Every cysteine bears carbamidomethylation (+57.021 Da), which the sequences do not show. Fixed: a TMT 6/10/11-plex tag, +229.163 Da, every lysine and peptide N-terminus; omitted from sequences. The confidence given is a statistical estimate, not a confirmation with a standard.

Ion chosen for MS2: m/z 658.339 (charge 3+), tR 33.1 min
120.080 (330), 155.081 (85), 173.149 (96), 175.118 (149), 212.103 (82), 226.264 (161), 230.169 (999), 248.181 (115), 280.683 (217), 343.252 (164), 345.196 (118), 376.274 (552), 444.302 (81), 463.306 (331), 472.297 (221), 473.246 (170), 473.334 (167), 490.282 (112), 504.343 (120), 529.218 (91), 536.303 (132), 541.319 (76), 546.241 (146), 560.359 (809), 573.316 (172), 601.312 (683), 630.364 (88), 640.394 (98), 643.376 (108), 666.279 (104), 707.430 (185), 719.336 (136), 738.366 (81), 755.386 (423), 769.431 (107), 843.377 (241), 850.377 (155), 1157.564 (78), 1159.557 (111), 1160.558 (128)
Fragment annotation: y1+ +K = 376.274, y2+ +S = 463.306, y3+ +P = 560.359, y3++ = 280.683, y4+ +F = 707.430, b1+ +D = 345.196, b3+ +QQ = 601.312, b5+ +PG = 755.386, b5-NH3+ = 738.366, a3+ = 573.316, int(PG) = 155.081, immonium F = 120.080, tag ion = 230.169
Match: DQQPGPAGGGGDFPSK (highly likely, 90%)
Elemental formula: C80[13C]8H135N21[15N]2O28 | Share of listed intensity explained: 59% | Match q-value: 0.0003 | Observed mass: 1971.995 Da

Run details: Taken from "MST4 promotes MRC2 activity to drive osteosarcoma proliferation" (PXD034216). The sample originates from Homo sapiens. Experimental condition: strain: SaOS-2; material: osteosarcoma cells; tmt mix: MST4 overexpression and empty vector control, three replicates each. The protein sample was treated with trypsin for digestion. Data were collected with HCD fragmentation on Orbitrap Fusion.